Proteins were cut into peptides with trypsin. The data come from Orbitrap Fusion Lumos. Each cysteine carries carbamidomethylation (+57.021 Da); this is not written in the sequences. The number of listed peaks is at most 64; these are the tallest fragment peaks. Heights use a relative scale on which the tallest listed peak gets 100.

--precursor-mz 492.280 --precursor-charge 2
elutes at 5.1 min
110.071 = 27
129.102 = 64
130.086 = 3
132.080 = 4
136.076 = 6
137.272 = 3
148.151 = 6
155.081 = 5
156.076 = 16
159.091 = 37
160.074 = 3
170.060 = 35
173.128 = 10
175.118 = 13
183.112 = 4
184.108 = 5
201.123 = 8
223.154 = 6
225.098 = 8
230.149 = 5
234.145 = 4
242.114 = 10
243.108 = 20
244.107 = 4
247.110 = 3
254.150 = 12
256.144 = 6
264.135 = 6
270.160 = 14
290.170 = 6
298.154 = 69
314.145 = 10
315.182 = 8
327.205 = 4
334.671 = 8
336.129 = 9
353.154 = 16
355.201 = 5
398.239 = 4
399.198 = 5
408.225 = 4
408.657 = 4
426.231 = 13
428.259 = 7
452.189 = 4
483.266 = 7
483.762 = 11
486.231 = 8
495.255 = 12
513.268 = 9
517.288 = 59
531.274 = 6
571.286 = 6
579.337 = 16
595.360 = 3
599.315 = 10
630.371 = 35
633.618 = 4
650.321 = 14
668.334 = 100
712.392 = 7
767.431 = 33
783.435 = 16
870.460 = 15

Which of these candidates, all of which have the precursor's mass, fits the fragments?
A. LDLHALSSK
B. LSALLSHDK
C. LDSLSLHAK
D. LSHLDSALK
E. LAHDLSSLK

Option B. How many b and y ions match? 2 for A, 7 for B, 1 for C, 3 for D and 1 for E.

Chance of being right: 99%
Annotated peaks: [(129.102, "y1-H2O"), (110.071, "imm(H)"), (783.435, "y7"), (870.460, "y8"), (254.150, "b3-H2O"), (483.762, "precursor-NH3++"), (173.128, "a2"), (599.315, "y5"), (486.231, "y4"), (201.123, "b2"), (712.392, "y6"), (399.198, "y3"), (183.112, "b2-H2O"), (130.086, "y1-NH3")]